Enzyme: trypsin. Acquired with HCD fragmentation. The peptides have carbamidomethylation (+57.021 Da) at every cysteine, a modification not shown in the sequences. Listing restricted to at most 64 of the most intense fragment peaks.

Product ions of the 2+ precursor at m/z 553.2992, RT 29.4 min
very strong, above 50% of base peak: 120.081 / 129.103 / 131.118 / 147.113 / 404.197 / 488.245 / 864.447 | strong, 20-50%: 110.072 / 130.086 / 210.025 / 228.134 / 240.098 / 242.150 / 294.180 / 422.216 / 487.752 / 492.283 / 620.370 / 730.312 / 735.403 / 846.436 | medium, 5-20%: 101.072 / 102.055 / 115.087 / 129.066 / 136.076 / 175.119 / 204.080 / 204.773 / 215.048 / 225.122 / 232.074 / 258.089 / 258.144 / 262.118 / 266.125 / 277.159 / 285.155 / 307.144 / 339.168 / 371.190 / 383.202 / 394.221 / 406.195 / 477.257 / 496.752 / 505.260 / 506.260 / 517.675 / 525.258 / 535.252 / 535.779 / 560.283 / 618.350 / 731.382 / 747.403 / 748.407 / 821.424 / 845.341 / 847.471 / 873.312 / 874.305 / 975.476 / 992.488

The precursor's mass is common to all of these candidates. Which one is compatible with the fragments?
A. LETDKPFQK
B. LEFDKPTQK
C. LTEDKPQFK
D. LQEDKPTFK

D.

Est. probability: 0.99
Peaks accounted for: y1 = 147.113 | y2 = 294.180 | y4 = 492.283 | y5 = 620.370 | y6 = 735.403 | y7 = 864.447 | y8 = 992.488 | y8^2 = 496.752 | b2 = 242.150 | b3 = 371.190 | y1-H2O = 129.103 | y1-NH3 = 130.086 | y2-NH3 = 277.159 | y7-H2O = 846.436 | y8-NH3 = 975.476 | y8-H2O^2 = 487.752 | y8-NH3^2 = 488.245 | b2-NH3 = 225.122 | imm Q = 101.072 | imm E = 102.055 | imm F = 120.081